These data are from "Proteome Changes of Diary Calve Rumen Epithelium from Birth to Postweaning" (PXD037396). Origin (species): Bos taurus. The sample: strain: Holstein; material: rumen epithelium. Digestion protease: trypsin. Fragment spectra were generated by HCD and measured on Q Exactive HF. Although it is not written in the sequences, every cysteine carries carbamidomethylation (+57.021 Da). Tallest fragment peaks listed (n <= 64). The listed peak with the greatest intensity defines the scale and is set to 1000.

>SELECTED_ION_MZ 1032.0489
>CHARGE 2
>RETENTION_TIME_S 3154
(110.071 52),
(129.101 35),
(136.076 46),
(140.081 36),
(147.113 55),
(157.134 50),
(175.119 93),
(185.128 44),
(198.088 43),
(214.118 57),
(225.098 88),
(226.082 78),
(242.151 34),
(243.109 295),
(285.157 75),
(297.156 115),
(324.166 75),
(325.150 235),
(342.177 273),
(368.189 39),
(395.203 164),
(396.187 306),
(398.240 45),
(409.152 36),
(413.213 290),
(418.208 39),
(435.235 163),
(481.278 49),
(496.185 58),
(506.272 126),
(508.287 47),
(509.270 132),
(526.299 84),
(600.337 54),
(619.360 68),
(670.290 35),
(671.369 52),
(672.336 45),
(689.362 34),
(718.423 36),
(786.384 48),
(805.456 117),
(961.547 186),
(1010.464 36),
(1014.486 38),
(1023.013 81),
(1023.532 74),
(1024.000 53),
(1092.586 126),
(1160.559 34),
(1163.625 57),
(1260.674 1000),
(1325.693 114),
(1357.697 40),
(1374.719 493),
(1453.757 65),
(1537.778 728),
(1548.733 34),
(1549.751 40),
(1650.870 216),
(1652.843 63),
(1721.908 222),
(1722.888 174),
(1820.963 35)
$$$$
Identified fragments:
ion	m/z
immonium Y	136.076
AI-CO internal	157.134
y1	175.119
AI internal	185.128
NV internal	214.118
b2-H2O	225.098
b2-NH3	226.082
b2	243.109
NVA internal	285.157
b3-H2O	324.166
b3-NH3	325.150
b3	342.177
b4-H2O	395.203
b4-NH3	396.187
NVAI internal	398.240
b4	413.213
y3-NH3	418.208
y3	435.235
y9^2+	481.278
y4	506.272
b5-H2O	508.287
b5-NH3	509.270
b5	526.299
y5	619.360
b6-NH3	672.336
b6	689.362
y6	718.423
b7-NH3	786.384
y7	805.456
y9	961.547
prec-NH3^2+	1023.532
y10	1092.586
y11	1163.625
y12	1260.674
y13-NH3	1357.697
y13	1374.719
y14	1537.778
y15	1650.870
y16	1721.908
y17	1820.963
What it could be: {"QNVAIYNPAMGVSVLAPYR": "90%"}
Modifications: none
Elemental formula: C93H147N25O26S
Mass error: +7.9 ppm
Bonds covered: 15 of 18
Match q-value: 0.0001